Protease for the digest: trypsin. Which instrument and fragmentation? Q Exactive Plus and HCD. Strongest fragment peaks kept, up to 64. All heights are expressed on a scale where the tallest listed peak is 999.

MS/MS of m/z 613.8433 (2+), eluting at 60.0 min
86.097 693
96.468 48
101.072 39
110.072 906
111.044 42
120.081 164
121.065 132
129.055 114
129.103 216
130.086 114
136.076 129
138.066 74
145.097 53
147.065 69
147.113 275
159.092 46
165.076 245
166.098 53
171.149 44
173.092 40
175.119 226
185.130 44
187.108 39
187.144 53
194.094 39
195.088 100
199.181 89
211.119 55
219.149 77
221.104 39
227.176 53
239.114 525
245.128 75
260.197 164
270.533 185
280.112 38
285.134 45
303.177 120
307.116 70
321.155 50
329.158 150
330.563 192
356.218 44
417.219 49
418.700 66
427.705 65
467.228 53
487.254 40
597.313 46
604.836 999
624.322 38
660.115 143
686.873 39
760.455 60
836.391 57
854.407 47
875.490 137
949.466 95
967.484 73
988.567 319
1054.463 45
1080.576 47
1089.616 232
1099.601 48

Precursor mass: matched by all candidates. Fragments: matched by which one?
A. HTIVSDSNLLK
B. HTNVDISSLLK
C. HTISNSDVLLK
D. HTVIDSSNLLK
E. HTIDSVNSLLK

E, HTIDSVNSLLK. Tally of matched b and y ions: 10 for A, 9 for B, 10 for C, 9 for D and 12 for E.

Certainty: secure, 99%
Ions assigned:
147.11 y1
260.20 y2
760.46 y7
875.49 y8
988.57 y9
1089.62 y10
239.11 b2
467.23 b4
854.41 b8
427.71 b8^2+
967.48 b9
1080.58 b10
129.10 y1-18
130.09 y1-17
221.10 b2-18
836.39 b8-18
418.70 b8-18^2+
949.47 b9-18
211.12 a2
604.84 prec-18^2+
187.11 int(SV)
199.18 int(LL-28)
227.18 int(LL)
86.10 L/I immonium
110.07 H immonium